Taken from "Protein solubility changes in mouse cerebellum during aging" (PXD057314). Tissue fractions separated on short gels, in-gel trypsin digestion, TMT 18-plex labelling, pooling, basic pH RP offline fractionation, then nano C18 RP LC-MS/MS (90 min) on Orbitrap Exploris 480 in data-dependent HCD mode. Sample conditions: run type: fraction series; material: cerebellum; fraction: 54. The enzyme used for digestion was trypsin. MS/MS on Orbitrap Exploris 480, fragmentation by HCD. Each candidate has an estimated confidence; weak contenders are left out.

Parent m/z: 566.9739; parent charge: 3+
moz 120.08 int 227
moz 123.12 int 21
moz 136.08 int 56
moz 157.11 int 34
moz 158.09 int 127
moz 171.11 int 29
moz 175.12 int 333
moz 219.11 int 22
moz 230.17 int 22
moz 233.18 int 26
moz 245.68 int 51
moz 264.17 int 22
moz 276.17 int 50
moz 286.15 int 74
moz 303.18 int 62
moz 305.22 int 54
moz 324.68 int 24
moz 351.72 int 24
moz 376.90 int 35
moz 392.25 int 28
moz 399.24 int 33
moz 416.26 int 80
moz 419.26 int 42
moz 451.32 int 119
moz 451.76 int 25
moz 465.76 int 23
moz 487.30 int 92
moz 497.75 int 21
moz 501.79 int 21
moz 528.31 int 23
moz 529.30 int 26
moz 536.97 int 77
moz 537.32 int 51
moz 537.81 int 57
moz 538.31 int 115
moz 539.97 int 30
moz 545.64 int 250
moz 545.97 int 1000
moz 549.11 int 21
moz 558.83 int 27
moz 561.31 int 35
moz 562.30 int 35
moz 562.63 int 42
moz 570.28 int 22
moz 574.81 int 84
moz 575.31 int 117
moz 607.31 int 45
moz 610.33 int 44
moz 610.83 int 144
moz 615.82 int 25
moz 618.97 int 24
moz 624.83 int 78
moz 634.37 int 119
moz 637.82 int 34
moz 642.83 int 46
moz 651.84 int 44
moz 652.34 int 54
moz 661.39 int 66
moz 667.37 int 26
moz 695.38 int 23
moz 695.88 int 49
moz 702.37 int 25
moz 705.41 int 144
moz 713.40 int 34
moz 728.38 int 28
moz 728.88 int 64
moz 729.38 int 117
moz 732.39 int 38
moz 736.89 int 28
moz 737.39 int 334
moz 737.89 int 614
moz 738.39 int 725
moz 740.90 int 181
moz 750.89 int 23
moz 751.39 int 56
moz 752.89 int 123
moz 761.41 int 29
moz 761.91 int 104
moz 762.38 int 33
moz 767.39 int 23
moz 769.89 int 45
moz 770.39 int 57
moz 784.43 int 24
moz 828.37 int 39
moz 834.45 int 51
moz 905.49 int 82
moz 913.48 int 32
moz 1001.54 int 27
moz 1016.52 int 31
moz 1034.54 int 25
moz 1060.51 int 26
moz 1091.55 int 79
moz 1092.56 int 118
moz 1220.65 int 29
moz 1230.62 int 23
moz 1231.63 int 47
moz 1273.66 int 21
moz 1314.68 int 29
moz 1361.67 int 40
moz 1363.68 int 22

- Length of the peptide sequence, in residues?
  Number of residues: 13.

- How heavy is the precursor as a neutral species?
  M = (m/z − 1.00728) × 3 = 1697.900 Da.

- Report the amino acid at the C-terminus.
  Arginine, R.

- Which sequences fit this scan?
  [TMTpro]-M[Oxidation]RGEAEAFAIGAR
Confidence in the match: 99%

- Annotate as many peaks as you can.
  175.12 (y1); 545.64 (prec-CH4SO^3+); 120.08 (imm. F); 705.41 (y7); 158.09 (y1-NH3); 634.37 (y6); 487.30 (y5); 905.49 (y9); 416.26 (y4); 1091.55 (y11); 286.15 (y3-NH3); 303.18 (y3); 305.22 (whole tag); 834.45 (y8); 157.11 (y1-H2O); 399.24 (y4-NH3); 1016.52 (y10-H2O); 1001.54 (b7-CH4SO); 1034.54 (y10); 615.82 (y12-NH3^2+); 324.68 (b3-NH3^2+); 1230.62 (y12-NH3); 497.75 (b6^2+)

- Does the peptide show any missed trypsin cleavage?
  1, on the C-terminal side of R2.

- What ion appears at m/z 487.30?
  The m/z 487.30 peak is y5, meaning the last 5 residues (AIGAR), charge 1+.

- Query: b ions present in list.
  b6.